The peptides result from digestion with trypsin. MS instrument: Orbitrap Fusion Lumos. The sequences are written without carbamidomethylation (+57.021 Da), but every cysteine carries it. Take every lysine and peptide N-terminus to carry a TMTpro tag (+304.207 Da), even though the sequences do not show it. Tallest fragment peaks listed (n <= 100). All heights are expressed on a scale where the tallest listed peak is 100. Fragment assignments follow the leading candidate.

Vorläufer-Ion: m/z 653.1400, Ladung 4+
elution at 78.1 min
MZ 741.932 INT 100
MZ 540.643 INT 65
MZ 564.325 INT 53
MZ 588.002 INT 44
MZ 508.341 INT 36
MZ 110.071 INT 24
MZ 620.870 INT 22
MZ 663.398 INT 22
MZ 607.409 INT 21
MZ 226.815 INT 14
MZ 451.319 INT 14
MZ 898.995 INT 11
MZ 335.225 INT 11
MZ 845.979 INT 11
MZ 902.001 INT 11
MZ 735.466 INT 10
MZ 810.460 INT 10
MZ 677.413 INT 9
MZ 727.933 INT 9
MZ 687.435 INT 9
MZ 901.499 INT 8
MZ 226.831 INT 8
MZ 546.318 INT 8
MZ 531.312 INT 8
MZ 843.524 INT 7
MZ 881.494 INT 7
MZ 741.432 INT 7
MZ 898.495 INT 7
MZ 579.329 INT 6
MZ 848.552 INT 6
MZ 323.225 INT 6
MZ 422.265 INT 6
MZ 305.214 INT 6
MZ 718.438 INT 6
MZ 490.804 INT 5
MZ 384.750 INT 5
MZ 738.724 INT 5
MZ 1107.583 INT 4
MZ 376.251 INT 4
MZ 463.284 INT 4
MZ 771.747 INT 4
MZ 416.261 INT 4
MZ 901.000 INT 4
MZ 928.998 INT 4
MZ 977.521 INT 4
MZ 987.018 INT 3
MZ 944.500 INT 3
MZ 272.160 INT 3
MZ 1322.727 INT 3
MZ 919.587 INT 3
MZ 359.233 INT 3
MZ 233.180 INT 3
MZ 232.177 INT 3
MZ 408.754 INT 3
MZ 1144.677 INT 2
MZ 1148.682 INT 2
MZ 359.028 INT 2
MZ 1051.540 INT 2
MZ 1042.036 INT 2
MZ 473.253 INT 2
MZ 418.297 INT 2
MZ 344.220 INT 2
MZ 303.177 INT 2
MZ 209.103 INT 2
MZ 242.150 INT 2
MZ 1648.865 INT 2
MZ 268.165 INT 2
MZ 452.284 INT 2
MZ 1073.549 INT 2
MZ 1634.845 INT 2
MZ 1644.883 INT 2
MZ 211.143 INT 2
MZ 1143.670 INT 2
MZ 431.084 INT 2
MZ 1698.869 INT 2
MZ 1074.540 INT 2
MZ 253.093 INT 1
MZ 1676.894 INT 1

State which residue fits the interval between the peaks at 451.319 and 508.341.
The gap equals 57.022 and corresponds to glycine (G), which has a residue mass of 57.021.

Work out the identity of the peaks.
741.93 b10++ | 540.64 b11+++ | 564.33 b12+++ | 588.00 b13+++ | 508.34 y2 | 110.07 immonium H | 620.87 b8++ | 607.41 y3 | 451.32 y1 | 845.98 b12++ | 735.47 y4 | 810.46 b11++ | 677.41 b9++ | 881.49 b13++ | 848.55 y5 | 305.21 tag ion | 718.44 y4-NH3 | 416.26 y5-NH3++ | 919.59 y6 | 408.75 b4++ | 418.30 b1 | 209.10 internal HA | 242.15 internal LQ | 211.14 internal PL

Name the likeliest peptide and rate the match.
IQNRPLVDLEHAALQVGK
Confidence in the match: 99%
Not ruled out: none

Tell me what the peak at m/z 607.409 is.
mz=607.409; ion=y3; description=the last 3 residues (VGK), charge 1+